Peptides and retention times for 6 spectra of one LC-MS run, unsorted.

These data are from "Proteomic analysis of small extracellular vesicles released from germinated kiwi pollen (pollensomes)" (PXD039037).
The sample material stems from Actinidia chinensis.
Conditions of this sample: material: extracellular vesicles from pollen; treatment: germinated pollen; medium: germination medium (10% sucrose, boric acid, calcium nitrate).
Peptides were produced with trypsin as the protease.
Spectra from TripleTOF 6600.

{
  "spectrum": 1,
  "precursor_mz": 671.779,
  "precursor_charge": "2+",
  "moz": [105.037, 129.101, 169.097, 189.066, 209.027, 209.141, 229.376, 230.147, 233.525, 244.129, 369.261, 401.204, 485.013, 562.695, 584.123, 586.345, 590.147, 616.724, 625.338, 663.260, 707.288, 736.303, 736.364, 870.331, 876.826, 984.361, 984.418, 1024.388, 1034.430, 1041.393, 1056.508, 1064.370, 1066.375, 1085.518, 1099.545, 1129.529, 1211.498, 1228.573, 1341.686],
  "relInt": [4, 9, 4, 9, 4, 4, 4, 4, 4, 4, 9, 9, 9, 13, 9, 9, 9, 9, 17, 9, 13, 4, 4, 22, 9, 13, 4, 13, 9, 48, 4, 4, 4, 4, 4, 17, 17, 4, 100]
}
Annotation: y6 at 870.331, y8 +GN at 1041.393, y10 +GI at 1211.498, b2 +MG at 189.066, precursor-17^2 at 663.260
Proposed peptide: MGIGNYNEEC[Carbamidomethyl]R
Reliability: 0.99
Other candidates: none
Eluted at 22.8 min

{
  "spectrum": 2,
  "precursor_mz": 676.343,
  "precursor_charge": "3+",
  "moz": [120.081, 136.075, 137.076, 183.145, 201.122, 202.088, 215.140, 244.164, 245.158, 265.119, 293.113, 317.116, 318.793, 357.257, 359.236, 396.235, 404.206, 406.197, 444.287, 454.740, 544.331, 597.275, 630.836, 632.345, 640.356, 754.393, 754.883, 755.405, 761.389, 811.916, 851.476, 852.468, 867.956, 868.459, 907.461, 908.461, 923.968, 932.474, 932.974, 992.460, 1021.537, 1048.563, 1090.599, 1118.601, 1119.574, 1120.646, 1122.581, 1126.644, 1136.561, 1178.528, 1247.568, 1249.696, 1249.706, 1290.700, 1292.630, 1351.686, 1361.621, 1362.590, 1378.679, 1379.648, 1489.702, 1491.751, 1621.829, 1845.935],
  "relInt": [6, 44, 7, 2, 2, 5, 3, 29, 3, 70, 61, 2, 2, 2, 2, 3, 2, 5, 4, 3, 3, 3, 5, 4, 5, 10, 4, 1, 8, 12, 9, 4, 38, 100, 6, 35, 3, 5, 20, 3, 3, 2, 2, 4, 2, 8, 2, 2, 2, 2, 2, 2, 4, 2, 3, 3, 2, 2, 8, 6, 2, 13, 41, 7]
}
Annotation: y2 +PK at 244.164, y3 +L at 357.257, y4 +S at 444.287, y7 +PYF at 851.476, y9 +LR at 1120.646, y10 +E at 1249.696, y12^2 +EE at 754.393, y13 +N at 1621.829, y14^2 +I at 867.956, y15^2 +E at 932.474, b2 +YE at 293.113, b3 +I at 406.197, y15-18 at 1845.935, y15-17^2 at 923.968, a2 at 265.119, internal SL at 201.122, F immonium at 120.081, Y immonium at 136.075
Proposed peptide: YEINEEELRPYFSLPK
Reliability: 0.99
Other candidates: none
Eluted at 36.8 min

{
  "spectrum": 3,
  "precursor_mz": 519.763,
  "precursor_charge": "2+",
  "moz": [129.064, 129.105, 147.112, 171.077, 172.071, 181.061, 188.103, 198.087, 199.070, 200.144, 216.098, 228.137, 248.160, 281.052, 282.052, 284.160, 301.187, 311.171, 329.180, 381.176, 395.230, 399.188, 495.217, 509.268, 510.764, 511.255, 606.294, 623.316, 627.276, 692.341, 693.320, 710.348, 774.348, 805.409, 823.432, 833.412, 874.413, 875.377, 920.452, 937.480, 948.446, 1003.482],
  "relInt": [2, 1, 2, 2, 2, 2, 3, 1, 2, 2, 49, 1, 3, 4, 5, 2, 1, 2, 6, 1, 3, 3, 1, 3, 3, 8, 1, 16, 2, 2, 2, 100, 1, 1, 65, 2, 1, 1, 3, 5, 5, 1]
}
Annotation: y1 +K at 147.112, y2 +T at 248.160, y3 +F at 395.230, y4 +N at 509.268, y5 +N at 623.316, y6 +S at 710.348, y7 +I at 823.432, y8 +N at 937.480, b2 +TN at 216.098, b3 +I at 329.180, y5-17 at 606.294, y6-18 at 692.341, y6-17 at 693.320, y7-18 at 805.409, y8-17 at 920.452, b2-18 at 198.087, b2-17 at 199.070, b3-18 at 311.171, b4-17 at 399.188, b6-17 at 627.276, b7-17 at 774.348, b8-18 at 874.413, b8-17 at 875.377, a2 at 188.103, a3 at 301.187, precursor-18^2 at 510.764, precursor-17^2 at 511.255, internal NI at 228.137
Proposed peptide: TNISNNFTK
Reliability: 0.99
Other candidates: none
Eluted at 20.0 min

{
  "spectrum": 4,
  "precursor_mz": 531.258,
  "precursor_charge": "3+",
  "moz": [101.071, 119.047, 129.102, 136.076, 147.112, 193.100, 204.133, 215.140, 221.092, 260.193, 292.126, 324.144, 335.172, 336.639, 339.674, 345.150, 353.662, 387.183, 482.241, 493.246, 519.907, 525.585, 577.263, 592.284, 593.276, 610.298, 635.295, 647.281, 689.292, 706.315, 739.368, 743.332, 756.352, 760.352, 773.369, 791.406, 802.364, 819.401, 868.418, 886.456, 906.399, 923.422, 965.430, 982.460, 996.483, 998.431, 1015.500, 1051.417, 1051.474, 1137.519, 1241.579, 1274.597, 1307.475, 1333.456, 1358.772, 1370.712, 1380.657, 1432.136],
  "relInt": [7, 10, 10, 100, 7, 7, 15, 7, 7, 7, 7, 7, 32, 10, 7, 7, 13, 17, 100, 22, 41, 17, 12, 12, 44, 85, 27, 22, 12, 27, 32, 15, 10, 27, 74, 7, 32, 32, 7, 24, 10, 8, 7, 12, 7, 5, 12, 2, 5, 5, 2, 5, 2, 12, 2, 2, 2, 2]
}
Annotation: y1 +K at 147.112, y2 +G at 204.133, y3 +M at 335.172, y4 +F at 482.241, y5 +Q at 610.298, y6 +Y at 773.369, y6^2 at 387.183, y7 +L at 886.456, y8 +E at 1015.500, y11 +EHV at 1380.657, y12^2 +P at 739.368, b5 at 577.263, b6 +E at 706.315, b6^2 at 353.662, b7 +L at 819.401, b8 +Y at 982.460, y1-18 at 129.102, y5-17 at 593.276, y6-17 at 756.352, b6-17 at 689.292, b6-17^2 at 345.150, b7-17 at 802.364, b8-17 at 965.430, a7 at 791.406, precursor-17^3 at 525.585, internal YQ at 292.126, Q immonium at 101.071, Y immonium at 136.076
Proposed peptide: NPEHVELYQFMGK
Reliability: 0.99
Other candidates: none
Eluted at 31.3 min

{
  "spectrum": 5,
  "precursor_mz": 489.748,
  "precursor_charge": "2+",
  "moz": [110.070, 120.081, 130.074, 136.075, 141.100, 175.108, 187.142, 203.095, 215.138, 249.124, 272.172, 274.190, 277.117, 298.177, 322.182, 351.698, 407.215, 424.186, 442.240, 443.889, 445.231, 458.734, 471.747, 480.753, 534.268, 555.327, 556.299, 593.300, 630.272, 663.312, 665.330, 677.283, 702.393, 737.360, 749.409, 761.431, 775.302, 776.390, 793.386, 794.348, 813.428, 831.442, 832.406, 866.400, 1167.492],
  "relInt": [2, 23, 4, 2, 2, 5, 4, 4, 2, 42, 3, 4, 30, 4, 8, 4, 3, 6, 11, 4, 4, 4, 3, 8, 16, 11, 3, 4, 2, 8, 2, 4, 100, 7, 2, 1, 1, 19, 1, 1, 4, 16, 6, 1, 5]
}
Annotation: y2 +FR at 322.182, y4 +PD at 534.268, y5 +E at 663.312, y6 +L at 776.390, b4 at 445.231, b3-18 at 298.177, a2 at 175.108, F immonium at 120.081
Proposed peptide: TTLEPDFR
Reliability: 0.98
Other candidates: none
Eluted at 25.8 min

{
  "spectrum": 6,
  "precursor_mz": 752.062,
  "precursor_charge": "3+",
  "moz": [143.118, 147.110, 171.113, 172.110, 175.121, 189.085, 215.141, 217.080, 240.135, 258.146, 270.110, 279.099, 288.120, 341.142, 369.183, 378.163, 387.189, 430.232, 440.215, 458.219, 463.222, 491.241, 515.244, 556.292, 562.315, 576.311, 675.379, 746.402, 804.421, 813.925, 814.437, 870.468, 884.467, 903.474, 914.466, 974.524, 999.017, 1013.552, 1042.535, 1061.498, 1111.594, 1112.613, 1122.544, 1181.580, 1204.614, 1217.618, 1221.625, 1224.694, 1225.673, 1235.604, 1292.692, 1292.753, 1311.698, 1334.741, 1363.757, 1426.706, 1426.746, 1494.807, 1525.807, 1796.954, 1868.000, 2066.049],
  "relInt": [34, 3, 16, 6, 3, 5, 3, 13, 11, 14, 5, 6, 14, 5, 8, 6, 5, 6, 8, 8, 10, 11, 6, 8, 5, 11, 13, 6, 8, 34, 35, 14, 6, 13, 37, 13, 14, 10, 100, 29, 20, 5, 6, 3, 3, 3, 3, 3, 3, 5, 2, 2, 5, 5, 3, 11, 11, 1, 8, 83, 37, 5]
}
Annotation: y1 +R at 175.121, y5 at 463.222, y6 +I at 576.311, y7 +V at 675.379, y8 +E at 804.421, y9 +V at 903.474, y10 +A at 974.524, y11 +H at 1111.594, y11^2 at 556.292, y13 +SI at 1311.698, y14 +D at 1426.746, y15 +V at 1525.807, y16^2 +T at 813.925, y17^2 +L at 870.468, y18 +G at 1796.954, y19 +A at 1868.000, y20^2 +E at 999.017, y21^2 +S at 1042.535, b2 +AV at 171.113, b3 +S at 258.146, b4 +E at 387.189, b5 +A at 458.219, b6 +G at 515.244, y21-18 at 2066.049, b3-18 at 240.135, b4-18 at 369.183, b5-18 at 440.215, a2 at 143.118, a5 at 430.232, internal LT at 215.141, internal SE at 217.080, internal SEA-18 at 270.110, internal SEA at 288.120
Proposed peptide: AVSEAGLTVDSIHAVEVIGSGSR
Reliability: 0.99
Other candidates: none
Eluted at 35.8 min